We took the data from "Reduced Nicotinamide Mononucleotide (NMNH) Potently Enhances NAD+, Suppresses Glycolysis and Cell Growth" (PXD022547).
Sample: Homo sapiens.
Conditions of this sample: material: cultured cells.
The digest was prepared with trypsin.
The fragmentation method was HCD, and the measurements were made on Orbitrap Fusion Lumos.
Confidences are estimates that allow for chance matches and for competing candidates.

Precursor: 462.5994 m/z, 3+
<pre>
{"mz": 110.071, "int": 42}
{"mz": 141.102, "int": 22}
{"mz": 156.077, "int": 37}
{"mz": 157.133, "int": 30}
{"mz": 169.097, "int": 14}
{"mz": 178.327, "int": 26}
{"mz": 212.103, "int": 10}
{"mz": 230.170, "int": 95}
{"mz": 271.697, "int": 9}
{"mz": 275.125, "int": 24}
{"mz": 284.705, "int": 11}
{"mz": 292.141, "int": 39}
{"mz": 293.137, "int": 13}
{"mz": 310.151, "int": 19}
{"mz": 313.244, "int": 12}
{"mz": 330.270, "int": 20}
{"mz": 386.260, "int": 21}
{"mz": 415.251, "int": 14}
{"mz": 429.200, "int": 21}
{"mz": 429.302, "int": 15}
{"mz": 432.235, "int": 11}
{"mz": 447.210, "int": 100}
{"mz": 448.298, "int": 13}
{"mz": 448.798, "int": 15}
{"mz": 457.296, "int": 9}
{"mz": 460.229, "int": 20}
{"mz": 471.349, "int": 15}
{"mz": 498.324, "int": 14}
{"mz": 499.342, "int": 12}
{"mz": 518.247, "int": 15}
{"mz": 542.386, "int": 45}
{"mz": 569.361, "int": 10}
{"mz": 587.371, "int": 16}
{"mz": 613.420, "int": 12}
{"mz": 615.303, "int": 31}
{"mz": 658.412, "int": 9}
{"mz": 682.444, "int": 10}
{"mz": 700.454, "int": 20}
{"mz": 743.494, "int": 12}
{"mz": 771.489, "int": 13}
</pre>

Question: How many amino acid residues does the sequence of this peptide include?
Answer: Residue count: 12.

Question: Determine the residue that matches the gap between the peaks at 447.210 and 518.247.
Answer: The spacing comes out at 71.037. That corresponds to alanine (A), residue mass 71.037.

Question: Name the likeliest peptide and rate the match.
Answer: ALK[TMT6plex]ASAPAPGHH
ID confidence: almost certain

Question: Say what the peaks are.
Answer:
y4 447.210
whole tag 230.170
b3 542.386
imm(H) 110.071
int PGH 292.141
y1 156.077
y6 615.303
a2 157.133
y2-H2O 275.125
int AP-CO 141.102
y4-H2O 429.200
int PAPGH 460.229
b5 700.454
int K[TMT6plex]ASA 587.371
int K[TMT6plex]A 429.302
int LK[TMT6plex] 471.349
y5 518.247
int AP 169.097
y2 293.137
b6 771.489
b4 613.420
a6 743.494
b5-H2O 682.444
b3(2+) 271.697

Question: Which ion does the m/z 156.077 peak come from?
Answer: Peak at m/z 156.077, assigned y1: the last residue (H), charge 1+.

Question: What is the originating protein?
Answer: ATP synthase F(0) complex subunit j, mitochondrial (ATP5MJ, P56378), residues 47 to 58.